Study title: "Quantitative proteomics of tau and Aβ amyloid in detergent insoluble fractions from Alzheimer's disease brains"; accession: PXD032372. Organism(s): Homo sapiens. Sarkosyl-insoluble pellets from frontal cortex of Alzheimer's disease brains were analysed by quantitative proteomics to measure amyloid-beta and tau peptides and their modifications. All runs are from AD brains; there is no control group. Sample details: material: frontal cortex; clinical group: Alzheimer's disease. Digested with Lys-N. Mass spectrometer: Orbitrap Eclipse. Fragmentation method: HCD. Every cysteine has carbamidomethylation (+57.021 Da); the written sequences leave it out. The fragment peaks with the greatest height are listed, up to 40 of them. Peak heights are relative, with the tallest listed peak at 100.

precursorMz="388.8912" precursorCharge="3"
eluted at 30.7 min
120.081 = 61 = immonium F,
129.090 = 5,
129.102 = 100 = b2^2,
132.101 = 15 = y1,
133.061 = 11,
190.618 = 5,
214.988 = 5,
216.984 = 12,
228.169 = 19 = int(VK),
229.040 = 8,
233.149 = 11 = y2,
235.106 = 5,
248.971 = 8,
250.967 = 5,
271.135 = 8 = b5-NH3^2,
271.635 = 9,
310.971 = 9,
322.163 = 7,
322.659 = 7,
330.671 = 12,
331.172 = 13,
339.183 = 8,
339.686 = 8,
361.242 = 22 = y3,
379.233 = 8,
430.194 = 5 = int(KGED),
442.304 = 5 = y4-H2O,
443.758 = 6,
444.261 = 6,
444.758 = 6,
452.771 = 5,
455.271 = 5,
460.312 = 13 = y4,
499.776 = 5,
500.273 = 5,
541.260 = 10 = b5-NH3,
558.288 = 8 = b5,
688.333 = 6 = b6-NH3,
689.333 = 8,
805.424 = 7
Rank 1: KKGEDFVKTL [almost certain]
Modifications: none | Elemental formula: C53H89N13O16 | Theoretical neutral mass: 1163.6550 Da | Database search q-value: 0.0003 | Source protein: Malate dehydrogenase, mitochondrial (MDH2, P40926) | Residues: 328-337 | Taxon: Homo sapiens